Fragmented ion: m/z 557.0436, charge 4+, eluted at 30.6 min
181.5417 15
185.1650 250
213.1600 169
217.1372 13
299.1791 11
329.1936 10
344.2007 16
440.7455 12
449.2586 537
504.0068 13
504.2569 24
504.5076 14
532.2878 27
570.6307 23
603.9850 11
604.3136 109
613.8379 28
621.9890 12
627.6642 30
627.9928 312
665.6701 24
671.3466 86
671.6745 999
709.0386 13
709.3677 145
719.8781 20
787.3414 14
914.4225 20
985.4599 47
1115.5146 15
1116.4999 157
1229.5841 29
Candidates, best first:
- VLMATN[Deamidated]RPDTLDPALMRPGR (prob. 95%)
Modified residues: deamidation on N6
Molecular formula: C94H161N29O29S2
Calculated mass: 2224.1456 Da
Mass error: -0.2 ppm
Intensity explained: 87%
Protein match: 26S proteasome regulatory subunit 7 (PSMC2, P35998)
Protein's organism: Homo sapiens
Neutral mass: 2224.145 Da
Residues the ladder does not order: T10-D12, P13-R17, P18-R20
Fragment matches: a2 = 185.1650, b2 = 213.1600, y3 = 329.1936, b3 = 344.2007, y8-17^2+ = 440.7455, y8^2+ = 449.2586, y18^4+ = 504.0068, y18^4+ M+1 = 504.2569, y18^4+ M+2 = 504.5076, y14^3+ = 532.2878, y15^3+ = 570.6307, y16^3+ = 604.3136, y11^2+ = 613.8379, y17^3+ = 627.9928, y12^2+ = 671.3466, y18^3+ = 671.6745, y19^3+ = 709.3677, y13^2+ = 719.8781

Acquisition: Sampled organism(s): Homo sapiens. The sample: treatment: in situ SDA crosslinking with UV; fraction: SEC fraction 7. Enzymatic digestion was performed using trypsin. Mass spectrometer used: Orbitrap Eclipse.